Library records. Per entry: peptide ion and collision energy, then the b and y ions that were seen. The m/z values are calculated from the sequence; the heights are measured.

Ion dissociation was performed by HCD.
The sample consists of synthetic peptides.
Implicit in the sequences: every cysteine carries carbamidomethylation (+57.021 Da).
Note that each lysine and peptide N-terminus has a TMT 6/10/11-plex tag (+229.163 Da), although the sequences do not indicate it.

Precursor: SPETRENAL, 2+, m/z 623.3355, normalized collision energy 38
132.102 / 6.8 y1
203.139 / 12.3 y2
317.202 / 100.0 b1
400.727 / 24.7 b5²⁺
414.255 / 1.4 b2
465.248 / 13.7 b6²⁺
522.270 / 20.5 b7²⁺
543.298 / 89.1 b3
557.788 / 17.8 b8²⁺
602.326 / 12.3 y5
644.345 / 21.9 b4
703.373 / 69.9 y6
832.416 / 2.7 y7
929.469 / 69.9 y8

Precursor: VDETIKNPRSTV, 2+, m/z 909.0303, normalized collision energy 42
329.239 / 47.0 b1
444.266 / 100.0 b2
559.320 / 70.0 y5
572.853 / 14.0 b6²⁺
573.308 / 40.0 b3
622.880 / 5.0 y9²⁺
629.874 / 24.0 b7²⁺
673.363 / 24.0 y6
674.356 / 46.0 b4
678.400 / 6.0 b8²⁺
687.401 / 22.0 y10²⁺
744.915 / 4.0 y11²⁺
756.451 / 9.0 b9²⁺
787.440 / 23.0 b5
850.491 / 5.0 b11²⁺
1030.621 / 11.0 y7
1143.705 / 10.0 y8
1144.698 / 11.0 b6
1244.752 / 15.0 y9
1258.741 / 6.0 b7
1373.795 / 39.0 y10
1488.822 / 21.0 y11

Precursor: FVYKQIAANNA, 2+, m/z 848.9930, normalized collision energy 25
318.141 / 10.0 y3
377.239 / 14.0 b1
460.215 / 10.0 y5
476.307 / 20.0 b2
562.847 / 15.0 b5²⁺
619.389 / 54.0 b6²⁺
639.370 / 14.0 b3
654.908 / 74.0 b7²⁺
690.426 / 77.0 b8²⁺
747.448 / 83.0 b9²⁺
804.469 / 100.0 b10²⁺
996.628 / 8.0 b4
1058.616 / 7.0 y8
1221.679 / 16.0 y9
1237.771 / 14.0 b6
1320.747 / 14.0 y10
1379.845 / 12.0 b8

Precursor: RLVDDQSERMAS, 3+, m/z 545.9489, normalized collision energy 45
106.050 / 13.0 y1
177.087 / 6.0 y2
193.639 / 29.0 b1²⁺
250.181 / 7.0 b2²⁺
299.716 / 7.0 b3²⁺
357.229 / 70.0 b4²⁺
414.742 / 100.0 b5²⁺
464.229 / 11.0 y4
478.772 / 12.0 b6²⁺
522.288 / 11.0 b7²⁺
586.809 / 18.0 b8²⁺
593.271 / 11.0 y5
680.303 / 20.0 y6
808.362 / 17.0 y7
828.478 / 12.0 b5
923.389 / 9.0 y8

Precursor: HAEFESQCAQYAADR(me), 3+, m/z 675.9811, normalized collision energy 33
189.135 / 50.0 y1
284.158 / 20.0 b3²⁺
304.162 / 10.0 y2
357.692 / 38.0 b4²⁺
367.229 / 17.0 b1
375.199 / 33.0 y3
422.214 / 66.0 b5²⁺
438.266 / 18.0 b2
446.236 / 72.0 y4
465.730 / 31.0 b6²⁺
484.716 / 5.0 y8²⁺
529.759 / 25.0 b7²⁺
567.309 / 72.0 b3
592.262 / 10.0 y10²⁺
609.299 / 100.0 y5
609.774 / 22.0 b8²⁺
709.322 / 6.0 b10²⁺
714.377 / 44.0 b4
737.358 / 65.0 y6
808.395 / 79.0 y7
843.420 / 68.0 b5
930.452 / 23.0 b6
968.425 / 63.0 y8
1058.510 / 27.0 b7
1096.484 / 9.0 y9
1183.516 / 12.0 y10

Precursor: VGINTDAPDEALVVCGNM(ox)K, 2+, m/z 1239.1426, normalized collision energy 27
329.239 / 19.5 b1
376.276 / 11.5 y1
386.260 / 4.6 b2
499.344 / 16.1 b3
523.311 / 4.6 y2
613.387 / 13.8 b4
637.354 / 4.6 y3
694.376 / 12.6 y4
714.435 / 9.2 b5
789.397 / 2.3 y12²⁺
829.462 / 100.0 b6
854.406 / 24.1 y5
900.499 / 42.5 b7
953.475 / 20.7 y6
997.552 / 2.3 b8
1052.543 / 10.3 y7
1112.578 / 20.7 b9
1165.627 / 3.4 y8
1236.664 / 4.6 y9
1312.658 / 4.6 b11
1365.707 / 11.5 y10
1425.742 / 6.9 b12
1524.811 / 5.7 b13
1577.786 / 10.3 y12
1623.879 / 5.7 b14
1648.824 / 10.3 y13